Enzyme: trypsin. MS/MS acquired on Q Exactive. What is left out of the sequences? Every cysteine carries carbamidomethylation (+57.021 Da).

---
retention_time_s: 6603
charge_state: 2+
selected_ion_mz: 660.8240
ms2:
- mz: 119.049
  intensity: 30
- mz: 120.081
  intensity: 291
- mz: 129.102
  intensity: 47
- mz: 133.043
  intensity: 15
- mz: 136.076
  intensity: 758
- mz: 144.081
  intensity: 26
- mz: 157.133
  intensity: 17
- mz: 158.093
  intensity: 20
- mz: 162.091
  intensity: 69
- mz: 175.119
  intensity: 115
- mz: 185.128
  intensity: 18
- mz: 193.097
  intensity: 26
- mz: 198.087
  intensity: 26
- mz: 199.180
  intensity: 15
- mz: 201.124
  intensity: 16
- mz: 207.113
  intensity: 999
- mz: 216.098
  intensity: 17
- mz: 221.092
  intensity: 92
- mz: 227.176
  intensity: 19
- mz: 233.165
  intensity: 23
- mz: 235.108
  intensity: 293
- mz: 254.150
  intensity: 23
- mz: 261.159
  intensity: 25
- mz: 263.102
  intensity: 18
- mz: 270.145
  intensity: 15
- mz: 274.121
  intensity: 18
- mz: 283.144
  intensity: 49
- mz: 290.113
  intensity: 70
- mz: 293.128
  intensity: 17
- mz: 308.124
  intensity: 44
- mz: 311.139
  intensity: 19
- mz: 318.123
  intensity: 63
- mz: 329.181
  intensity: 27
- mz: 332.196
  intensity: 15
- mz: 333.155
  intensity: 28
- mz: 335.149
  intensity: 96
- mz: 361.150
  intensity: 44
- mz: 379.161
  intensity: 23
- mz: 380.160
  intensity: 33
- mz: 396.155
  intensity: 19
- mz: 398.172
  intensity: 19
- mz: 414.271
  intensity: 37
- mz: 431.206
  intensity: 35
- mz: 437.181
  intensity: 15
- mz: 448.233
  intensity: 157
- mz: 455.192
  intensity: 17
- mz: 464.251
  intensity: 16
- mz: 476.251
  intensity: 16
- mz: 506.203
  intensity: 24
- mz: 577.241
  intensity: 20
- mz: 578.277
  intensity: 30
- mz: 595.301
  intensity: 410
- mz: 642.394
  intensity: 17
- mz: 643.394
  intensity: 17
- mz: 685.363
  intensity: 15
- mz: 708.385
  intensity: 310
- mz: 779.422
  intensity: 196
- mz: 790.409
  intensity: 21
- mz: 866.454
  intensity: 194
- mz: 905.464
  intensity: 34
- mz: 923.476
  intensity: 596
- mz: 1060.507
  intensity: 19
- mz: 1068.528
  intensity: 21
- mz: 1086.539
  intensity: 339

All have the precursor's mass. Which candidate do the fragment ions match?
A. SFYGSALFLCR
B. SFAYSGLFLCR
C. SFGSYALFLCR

The answer is SFYGSALFLCR, option A.

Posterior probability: 0.99
Peak identities: y1 (175.119) | y2 (335.149) | y3 (448.233) | y4 (595.301) | y5 (708.385) | y6 (779.422) | y7 (866.454) | y8 (923.476) | y9 (1086.539) | b2 (235.108) | b3 (398.172) | b4 (455.192) | y1-17 (158.093) | y2-17 (318.123) | y3-17 (431.206) | y4-17 (578.277) | y8-18 (905.464) | y9-18 (1068.528) | b3-18 (380.160) | b4-18 (437.181) | a2 (207.113) | int AL-28 (157.133) | int AL (185.128) | int YG-28 (193.097) | int GSA-18 (198.087) | int GSA (216.098) | int YG (221.092) | int LF-28 (233.165) | int LF (261.159) | int LC (274.121) | int FY-28 (283.144) | int YGS-18 (290.113) | int YGS (308.124) | int FY (311.139) | int GSAL (329.181) | int ALF (332.196) | int YGSA (379.161) | immonium F (120.081) | immonium C(cam) (133.043) | immonium Y (136.076)